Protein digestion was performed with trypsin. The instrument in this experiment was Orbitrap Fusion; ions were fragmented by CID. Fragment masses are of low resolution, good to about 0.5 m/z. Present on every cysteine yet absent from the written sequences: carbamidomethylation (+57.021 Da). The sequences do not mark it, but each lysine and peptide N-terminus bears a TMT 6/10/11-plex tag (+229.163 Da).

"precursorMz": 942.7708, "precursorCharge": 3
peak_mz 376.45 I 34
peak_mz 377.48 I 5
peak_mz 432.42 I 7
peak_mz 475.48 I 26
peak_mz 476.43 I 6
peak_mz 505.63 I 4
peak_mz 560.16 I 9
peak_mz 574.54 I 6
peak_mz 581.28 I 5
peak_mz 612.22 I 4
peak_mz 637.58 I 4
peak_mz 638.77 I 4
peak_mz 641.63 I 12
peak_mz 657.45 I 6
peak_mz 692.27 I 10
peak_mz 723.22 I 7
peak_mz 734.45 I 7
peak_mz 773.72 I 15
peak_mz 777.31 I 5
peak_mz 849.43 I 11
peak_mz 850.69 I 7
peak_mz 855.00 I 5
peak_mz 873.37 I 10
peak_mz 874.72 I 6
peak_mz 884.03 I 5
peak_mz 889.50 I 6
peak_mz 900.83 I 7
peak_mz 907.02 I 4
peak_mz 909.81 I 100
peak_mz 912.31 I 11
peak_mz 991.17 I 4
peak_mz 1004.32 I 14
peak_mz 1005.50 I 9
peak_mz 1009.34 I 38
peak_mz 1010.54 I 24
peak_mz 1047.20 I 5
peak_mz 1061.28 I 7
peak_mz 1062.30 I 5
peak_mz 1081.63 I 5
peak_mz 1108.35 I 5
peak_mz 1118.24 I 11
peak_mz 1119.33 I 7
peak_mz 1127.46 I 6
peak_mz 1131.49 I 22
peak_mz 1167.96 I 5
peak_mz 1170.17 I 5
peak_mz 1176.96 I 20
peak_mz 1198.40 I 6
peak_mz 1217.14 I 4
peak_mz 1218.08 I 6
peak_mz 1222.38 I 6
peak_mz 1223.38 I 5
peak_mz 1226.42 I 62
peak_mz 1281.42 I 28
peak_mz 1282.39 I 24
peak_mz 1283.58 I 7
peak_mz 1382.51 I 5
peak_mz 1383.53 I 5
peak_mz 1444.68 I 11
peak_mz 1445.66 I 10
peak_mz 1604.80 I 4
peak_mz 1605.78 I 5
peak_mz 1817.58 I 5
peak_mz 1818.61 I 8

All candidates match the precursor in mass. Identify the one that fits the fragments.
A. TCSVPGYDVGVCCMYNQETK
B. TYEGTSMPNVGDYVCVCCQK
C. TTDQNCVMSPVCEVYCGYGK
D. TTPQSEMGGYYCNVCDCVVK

Best fit: D
Matched b and y ions per candidate: 2 for A, 1 for B, 4 for C and 26 for D.

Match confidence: 99%
Fragment matches:
m/z 376.45: y1
m/z 377.48: y1 13C
m/z 475.48: y2
m/z 476.43: y2 13C
m/z 574.54: y3
m/z 641.63: b10(2+)
m/z 657.45: b4
m/z 692.27: y9(2+)
m/z 734.45: y4
m/z 773.72: y10(2+)
m/z 849.43: y5
m/z 855.00: y11(2+)
m/z 873.37: b6
m/z 909.81: b14(2+)
m/z 912.31: y13(2+)
m/z 1004.32: b7
m/z 1005.50: b7 13C
m/z 1009.34: y6
m/z 1010.54: y6 13C
m/z 1061.28: b8
m/z 1062.30: b8 13C
m/z 1108.35: y7
m/z 1118.24: b9 or b17-H2O(2+)
m/z 1176.96: b18(2+)
m/z 1217.14: b19-H2O(2+)
m/z 1222.38: y8
m/z 1223.38: y8 13C
m/z 1226.42: b19(2+)
m/z 1281.42: b10
m/z 1282.39: b10 13C
m/z 1382.51: y9
m/z 1444.68: b11
m/z 1445.66: b11 13C
m/z 1604.80: b12
m/z 1605.78: b12 13C
m/z 1817.58: b14